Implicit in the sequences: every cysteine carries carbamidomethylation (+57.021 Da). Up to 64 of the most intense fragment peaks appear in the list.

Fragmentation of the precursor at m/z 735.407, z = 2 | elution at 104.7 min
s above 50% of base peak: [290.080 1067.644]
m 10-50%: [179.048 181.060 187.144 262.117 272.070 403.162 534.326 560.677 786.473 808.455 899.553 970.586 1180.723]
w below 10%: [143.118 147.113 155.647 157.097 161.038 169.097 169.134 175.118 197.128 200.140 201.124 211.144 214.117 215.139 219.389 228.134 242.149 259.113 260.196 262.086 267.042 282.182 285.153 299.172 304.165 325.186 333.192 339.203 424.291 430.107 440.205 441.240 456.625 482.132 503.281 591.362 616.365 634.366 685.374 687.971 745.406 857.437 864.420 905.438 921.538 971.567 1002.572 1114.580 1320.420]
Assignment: CQ[Deamidated]LPALGLLQDIK (0.99)
Theoretical neutral mass: 1468.7960 Da | Source protein: E3 ubiquitin-protein ligase TRIM11 (TRIM11, Q96F44) | Protein positions: 236-248 | Measured neutral mass: 1468.799 Da | Order taken from the database: C1-Q2, G7-L8, Q10-D11
Labelled peaks: 147.113 (y1); 260.196 (y2); 503.281 (y4); 616.365 (y5); 786.473 (y7); 899.553 (y8); 970.586 (y9); 1067.644 (y10); 534.326 (y10 2+); 1180.723 (y11); 290.080 (b2); 403.162 (b3); 272.070 (b2-H2O); 262.086 (a2); 169.097 (int PA); 211.144 (int LP); 242.149 (int LQ); 282.182 (int LPA); 339.203 (int PALG)

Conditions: The sample was taken from Homo sapiens. Conditions of this sample: strain: NB4; material: cells; medium: RPMI-1640; method: label-free nanoLC-MS/MS, Q Exactive, Top10 HCD. Proteolysis was carried out with trypsin. Fragmentation | HCD.